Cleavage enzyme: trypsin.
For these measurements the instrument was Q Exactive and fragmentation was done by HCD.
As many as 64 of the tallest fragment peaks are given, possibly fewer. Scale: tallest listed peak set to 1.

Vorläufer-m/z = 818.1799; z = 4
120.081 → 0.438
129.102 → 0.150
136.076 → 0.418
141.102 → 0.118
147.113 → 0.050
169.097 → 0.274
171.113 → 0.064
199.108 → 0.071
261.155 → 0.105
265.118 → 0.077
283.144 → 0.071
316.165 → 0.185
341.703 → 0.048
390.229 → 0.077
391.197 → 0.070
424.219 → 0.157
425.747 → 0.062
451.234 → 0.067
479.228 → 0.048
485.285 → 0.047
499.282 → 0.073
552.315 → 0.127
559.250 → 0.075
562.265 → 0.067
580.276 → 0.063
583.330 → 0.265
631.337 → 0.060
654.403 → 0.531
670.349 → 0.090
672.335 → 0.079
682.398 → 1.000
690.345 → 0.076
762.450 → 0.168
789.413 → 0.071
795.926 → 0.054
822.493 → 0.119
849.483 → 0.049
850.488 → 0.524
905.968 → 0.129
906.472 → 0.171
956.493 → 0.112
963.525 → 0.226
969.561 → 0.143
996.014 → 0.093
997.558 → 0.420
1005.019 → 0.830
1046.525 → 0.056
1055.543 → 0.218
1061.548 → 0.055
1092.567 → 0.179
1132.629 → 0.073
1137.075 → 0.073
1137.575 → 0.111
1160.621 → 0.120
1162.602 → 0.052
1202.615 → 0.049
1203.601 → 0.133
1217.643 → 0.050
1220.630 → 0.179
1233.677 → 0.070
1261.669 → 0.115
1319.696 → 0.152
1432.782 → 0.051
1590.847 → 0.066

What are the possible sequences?
1) IRAGGAGVPAFYTPTGYGTLVQEGGSPIKYNK 0.99

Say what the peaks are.
120.081 (imm(F)) | 129.102 (y1-H2O+) | 136.076 (imm(Y)) | 141.102 (PA-CO internal) | 147.113 (y1+) | 169.097 (PA internal) | 171.113 (TP-CO internal) | 199.108 (TP internal) | 261.155 (y2+) | 265.118 (YT internal) | 316.165 (PAF internal) | 341.703 (b8++) | 390.229 (b9++) | 424.219 (y3+) | 425.747 (b10++) | 479.228 (PAFY internal) | 499.282 (b11++) | 552.315 (y4+) | 580.276 (PAFYT internal) | 583.330 (b7+) | 631.337 (b13++) | 654.403 (a8+) | 670.349 (y19+++) | 682.398 (b8+) | 762.450 (y6+) | 795.926 (y15++) | 822.493 (a10+) | 849.483 (y7+) | 850.488 (b10+) | 905.968 (y17++) | 906.472 (y17++ M+1) | 956.493 (y18++) | 963.525 (y9+) | 969.561 (a11+) | 996.014 (y19-H2O++) | 997.558 (b11+) | 1005.019 (y19++) | 1055.543 (y20++) | 1092.567 (y10+) | 1132.629 (a12+) | 1137.075 (y21++) | 1137.575 (y21++ M+1) | 1160.621 (b12+) | 1202.615 (y11-H2O+) | 1203.601 (y11-NH3+) | 1220.630 (y11+) | 1233.677 (a13+) | 1261.669 (b13+) | 1319.696 (y12+) | 1432.782 (y13+) | 1590.847 (y15+)

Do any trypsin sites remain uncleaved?
After R2 and K29; 2 in total.

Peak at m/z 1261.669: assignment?
The signal at m/z 1261.669 corresponds to b13+, namely the first 13 residues (IRAGGAGVPAFYT), charge 1+.